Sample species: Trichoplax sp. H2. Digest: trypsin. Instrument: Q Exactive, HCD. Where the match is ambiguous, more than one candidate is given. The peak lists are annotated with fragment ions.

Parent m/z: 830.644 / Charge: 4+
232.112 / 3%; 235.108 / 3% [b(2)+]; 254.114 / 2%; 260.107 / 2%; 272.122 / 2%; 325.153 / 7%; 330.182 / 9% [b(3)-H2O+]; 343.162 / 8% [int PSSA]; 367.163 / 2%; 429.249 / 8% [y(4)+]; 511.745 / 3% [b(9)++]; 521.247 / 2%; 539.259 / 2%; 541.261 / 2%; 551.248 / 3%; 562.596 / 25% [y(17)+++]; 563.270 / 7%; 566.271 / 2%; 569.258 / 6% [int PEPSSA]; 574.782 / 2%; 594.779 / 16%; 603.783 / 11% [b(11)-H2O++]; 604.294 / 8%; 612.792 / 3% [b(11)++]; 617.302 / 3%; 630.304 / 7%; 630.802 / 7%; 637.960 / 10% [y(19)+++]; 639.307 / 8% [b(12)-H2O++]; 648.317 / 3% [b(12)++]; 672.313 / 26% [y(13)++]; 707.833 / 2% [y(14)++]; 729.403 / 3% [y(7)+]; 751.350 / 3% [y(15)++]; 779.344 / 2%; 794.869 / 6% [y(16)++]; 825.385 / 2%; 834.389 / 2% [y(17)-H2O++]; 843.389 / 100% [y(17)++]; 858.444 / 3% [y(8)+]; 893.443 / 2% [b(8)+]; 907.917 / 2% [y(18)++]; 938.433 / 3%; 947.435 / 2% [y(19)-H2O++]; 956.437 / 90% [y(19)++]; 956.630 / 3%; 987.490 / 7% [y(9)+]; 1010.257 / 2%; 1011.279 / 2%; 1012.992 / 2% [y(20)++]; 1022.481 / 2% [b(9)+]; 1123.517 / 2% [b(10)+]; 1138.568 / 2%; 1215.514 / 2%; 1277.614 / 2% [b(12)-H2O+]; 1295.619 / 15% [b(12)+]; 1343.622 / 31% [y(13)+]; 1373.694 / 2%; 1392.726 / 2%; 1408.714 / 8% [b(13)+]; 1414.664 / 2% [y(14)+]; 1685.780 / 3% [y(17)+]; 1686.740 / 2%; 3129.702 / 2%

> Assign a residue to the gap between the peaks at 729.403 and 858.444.
The gap equals 129.041 and corresponds to glutamate (E), which has a residue mass of 129.043.

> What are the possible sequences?
#1 FSLSSNKEETTAIPEPSSAPSGDEESGRPGQK	99%

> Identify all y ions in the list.
y4, y7, y8, y9, y13, y14, y15, y16, y17, y18, y19 and y20.

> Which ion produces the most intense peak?
m/z 843.389, ion y(17)++, the last 17 residues (PSSAPSGDEESGRPGQK), charge 2+.

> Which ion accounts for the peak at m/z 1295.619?
mz=1295.619; ion=b(12)+; description=the first 12 residues (FSLSSNKEETTA), charge 1+